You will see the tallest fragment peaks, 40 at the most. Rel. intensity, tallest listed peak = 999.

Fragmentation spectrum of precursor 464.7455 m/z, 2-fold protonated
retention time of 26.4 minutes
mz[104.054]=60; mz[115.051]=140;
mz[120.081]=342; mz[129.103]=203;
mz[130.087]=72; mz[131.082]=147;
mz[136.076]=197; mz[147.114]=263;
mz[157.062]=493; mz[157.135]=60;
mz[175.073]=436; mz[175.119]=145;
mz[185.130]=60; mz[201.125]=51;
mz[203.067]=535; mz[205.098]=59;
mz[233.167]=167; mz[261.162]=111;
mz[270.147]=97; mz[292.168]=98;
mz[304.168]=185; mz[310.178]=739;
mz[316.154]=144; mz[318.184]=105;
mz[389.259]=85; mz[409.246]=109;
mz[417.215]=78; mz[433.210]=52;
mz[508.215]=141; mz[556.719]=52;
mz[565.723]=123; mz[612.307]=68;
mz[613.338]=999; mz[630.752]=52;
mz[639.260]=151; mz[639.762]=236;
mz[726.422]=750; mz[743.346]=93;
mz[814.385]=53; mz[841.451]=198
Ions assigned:
147.114: y1
310.178: y2
409.246: y3
613.338: y5
726.422: y6
841.451: y7
203.067: b2
316.154: b3
129.103: y1-H2O
130.087: y1-NH3
292.168: y2-H2O
175.073: a2
205.098: int. FG
233.167: int. LF-CO
261.162: int. LF
304.168: int. FGV
318.184: int. LFG
433.210: int. DLFG
120.081: immonium F
136.076: immonium Y
Candidates: {"SDLFGVYK": "99%"}
PTMs: none
Precursor mass error: +6.7 ppm
Backbone bonds with an ion: 6 of 7
From protein: [Fe-S]-binding protein (C3Y92_18630, A0A4P6HPV4)
Position in protein: 62-69
Precursor neutral mass: 927.476 Da
Stretches of unproven order: F4-G5

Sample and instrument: Recorded for this sample: material: cells; genotype: wild type; treatment: electron donor: ethanol; dose: 20 mM; medium: sulfate basal medium with cobalt and vitamin B12; time: mid-exponential phase. Digest: trypsin. The fragmentation method was HCD, and the measurements were made on Orbitrap Exploris 480.